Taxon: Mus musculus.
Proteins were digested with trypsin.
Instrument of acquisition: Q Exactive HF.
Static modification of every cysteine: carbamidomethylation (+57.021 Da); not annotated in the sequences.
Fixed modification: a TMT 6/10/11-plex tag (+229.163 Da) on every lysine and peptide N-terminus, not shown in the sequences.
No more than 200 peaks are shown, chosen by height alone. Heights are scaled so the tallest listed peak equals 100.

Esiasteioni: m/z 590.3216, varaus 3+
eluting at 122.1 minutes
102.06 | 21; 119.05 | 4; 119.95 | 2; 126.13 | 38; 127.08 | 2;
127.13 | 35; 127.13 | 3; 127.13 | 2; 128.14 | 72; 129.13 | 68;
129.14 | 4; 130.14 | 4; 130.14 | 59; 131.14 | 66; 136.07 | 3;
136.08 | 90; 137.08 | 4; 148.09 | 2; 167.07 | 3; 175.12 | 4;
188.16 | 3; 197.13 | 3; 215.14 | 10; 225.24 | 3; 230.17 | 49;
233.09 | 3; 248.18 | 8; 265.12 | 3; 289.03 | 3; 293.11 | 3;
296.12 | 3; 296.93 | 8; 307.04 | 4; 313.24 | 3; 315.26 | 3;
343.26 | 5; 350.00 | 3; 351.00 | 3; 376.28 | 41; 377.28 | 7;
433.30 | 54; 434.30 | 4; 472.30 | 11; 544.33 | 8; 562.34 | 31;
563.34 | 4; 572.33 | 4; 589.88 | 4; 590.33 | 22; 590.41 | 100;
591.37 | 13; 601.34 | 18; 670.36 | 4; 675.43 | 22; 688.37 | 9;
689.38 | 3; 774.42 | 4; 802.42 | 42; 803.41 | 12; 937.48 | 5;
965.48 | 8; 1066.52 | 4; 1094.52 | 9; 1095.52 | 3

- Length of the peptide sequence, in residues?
  11 residues.

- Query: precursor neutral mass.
  Subtract 1.00728 from the m/z and multiply the result by 3: 1767.943 Da.

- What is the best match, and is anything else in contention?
  1) LEESNYELEGK [99%]

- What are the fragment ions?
  136.08 immonium Y, 128.14 tag reporter, 129.13 tag reporter, 131.14 tag reporter, 130.14 tag reporter, 433.30 y2, 230.17 whole tag, 802.42 b5, 376.28 y1, 126.13 tag reporter, 127.13 tag reporter, 562.34 y3, 675.43 y4, 102.06 immonium E, 601.34 b3, 803.41 b5 13C, 472.30 b2, 688.37 b4, 1094.52 b7, 544.33 y3-H2O, 965.48 b6, 377.28 y1 13C, 343.26 b1, 937.48 a6, 1066.52 a7, 774.42 a5, 670.36 b4-H2O, 129.14 tag reporter, 434.30 y2 13C, 137.08 immonium Y 13C, 130.14 tag reporter, 563.34 y3 13C, 1095.52 b7 13C, 689.38 b4 13C, 293.11 internal YE, 265.12 internal YE-CO, 127.13 tag reporter, 315.26 a1, 127.13 tag reporter